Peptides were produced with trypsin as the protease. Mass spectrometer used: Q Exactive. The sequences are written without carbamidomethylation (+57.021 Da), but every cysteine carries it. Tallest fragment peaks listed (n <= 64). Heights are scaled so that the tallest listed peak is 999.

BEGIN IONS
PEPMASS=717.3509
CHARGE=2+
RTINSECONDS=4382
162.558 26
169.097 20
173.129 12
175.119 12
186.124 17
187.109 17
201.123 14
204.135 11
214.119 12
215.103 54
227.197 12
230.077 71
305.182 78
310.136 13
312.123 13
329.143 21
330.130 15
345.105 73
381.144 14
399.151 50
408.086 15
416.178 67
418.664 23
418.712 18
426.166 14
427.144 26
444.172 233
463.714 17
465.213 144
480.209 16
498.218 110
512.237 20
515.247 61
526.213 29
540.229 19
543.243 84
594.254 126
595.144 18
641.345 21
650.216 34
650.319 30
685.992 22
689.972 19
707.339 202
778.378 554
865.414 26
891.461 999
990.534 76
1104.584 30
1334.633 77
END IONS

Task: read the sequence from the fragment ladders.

For precursor m/z 717.3509 and charge 2+: neutral mass 1432.687 Da.

y-ion series, C-terminus onward, starting at 19.018 (water plus a proton):
y2 204.135: +185.117 = possibly G + K
y3 305.182: +101.047 = T
y4 465.213: +160.031 = C(+57.02)
y5 594.254: +129.041 = E
y6 707.339: +113.085 = L/I
y7 778.378: +71.039 = A
y8 891.461: +113.083 = L/I
y9 990.534: +99.073 = V
y10 1104.584: +114.050 = N
y12 1334.633: +230.049 = perhaps D + D
The gap from the last y ion to the whole peptide (MH+) is 99.06, which corresponds to V

The b-ion series, read from the N-terminus, with a start of 1.007 (one proton):
b2 215.103: +214.096 = possibly D + V
b3 330.130: +115.027 = D
b4 444.172: +114.042 = N
b5 543.243: +99.071 = V

b 215.103 plus y 1334.633 differs from the neutral mass plus two protons by 115.03 = D

Partial sequence: VDDNVLALECT(185.117 Da). L is written for L/I.

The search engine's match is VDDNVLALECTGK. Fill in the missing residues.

The gap of 185.117 is GK, calculated 185.116.
The whole peptide comes to 1432.687 Da, against 1432.687 measured.

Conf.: almost certain
Interpreted peaks: 186.124 is y2-H2O | 187.109 is a2 | 204.135 is y2 | 214.119 is int. NV | 215.103 is b2 | 230.077 is int. DN | 305.182 is y3 | 312.123 is b3-H2O | 329.143 is int. DNV | 330.130 is b3 | 345.105 is int. DDN | 416.178 is a4 | 426.166 is b4-H2O | 427.144 is b4-NH3 | 444.172 is b4 | 465.213 is y4 | 515.247 is a5 | 526.213 is b5-NH3 | 543.243 is b5 | 594.254 is y5 | 707.339 is y6 | 778.378 is y7 | 891.461 is y8 | 990.534 is y9 | 1104.584 is y10 | 1334.633 is y12